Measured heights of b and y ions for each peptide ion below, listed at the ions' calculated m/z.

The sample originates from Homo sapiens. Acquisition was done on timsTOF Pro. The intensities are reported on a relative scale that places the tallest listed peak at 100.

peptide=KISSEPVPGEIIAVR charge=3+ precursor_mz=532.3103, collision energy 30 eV
ion 321.676: 48 b6²⁺
ion 345.224: 54 y3
ion 416.250: 36 b4
ion 427.758: 100 y8²⁺
ion 458.309: 82 y4
ion 545.293: 63 b5
ion 569.311: 52 b11²⁺
ion 571.393: 96 y5
ion 642.346: 65 b6
ion 700.435: 24 y6
ion 741.414: 73 b7
ion 757.457: 82 y7
ion 838.467: 35 b8
ion 854.509: 85 y8
ion 895.488: 28 b9
ion 1024.531: 27 b10

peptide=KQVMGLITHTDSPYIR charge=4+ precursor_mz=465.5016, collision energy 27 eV
ion 356.229: 76 b3
ion 451.266: 56 y3
ion 544.291: 55 b5
ion 545.270: 100 y9²⁺
ion 548.319: 39 y4
ion 750.378: 36 y6
ion 851.426: 69 y7

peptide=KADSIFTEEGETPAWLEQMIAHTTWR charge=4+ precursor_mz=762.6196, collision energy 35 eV
ion 331.679: 16 b6²⁺
ion 361.198: 34 y2
ion 382.203: 17 b7²⁺
ion 386.198: 17 y6²⁺
ion 402.198: 19 b4
ion 442.741: 17 y7²⁺
ion 446.724: 14 b8²⁺
ion 462.246: 19 y3
ion 508.261: 33 y8²⁺
ion 511.245: 20 b9²⁺
ion 515.282: 65 b5
ion 539.756: 15 b10²⁺
ion 563.294: 29 y4
ion 604.278: 19 b11²⁺
ion 636.811: 20 y10²⁺
ion 654.801: 17 b12²⁺
ion 662.351: 37 b6
ion 693.353: 32 y11²⁺
ion 700.353: 27 y5
ion 763.398: 28 b7
ion 771.390: 42 y6
ion 786.393: 39 y12²⁺
ion 821.912: 14 y13²⁺
ion 870.438: 100 y14²⁺
ion 884.474: 25 y7
ion 892.441: 19 b8
ion 920.962: 18 y15²⁺
ion 985.483: 14 y16²⁺
ion 1013.994: 14 y17²⁺
ion 1015.514: 31 y8
ion 1021.484: 18 b9
ion 1078.505: 13 b10
ion 1078.515: 2 y18²⁺
ion 1143.036: 35 y19²⁺
ion 1143.573: 9 y9
ion 1193.560: 20 y20²⁺
ion 1207.548: 6 b11
ion 1267.094: 10 y21²⁺
ion 1272.615: 11 y10
ion 1308.595: 12 b12
ion 1385.699: 15 y11
ion 1571.779: 5 y12

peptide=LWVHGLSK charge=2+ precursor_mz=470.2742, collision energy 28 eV
ion 234.145: 5 y2
ion 300.171: 81 b2
ion 536.298: 64 b4
ion 541.309: 75 y5
ion 593.319: 58 b5
ion 640.378: 100 y6
ion 826.457: 55 y7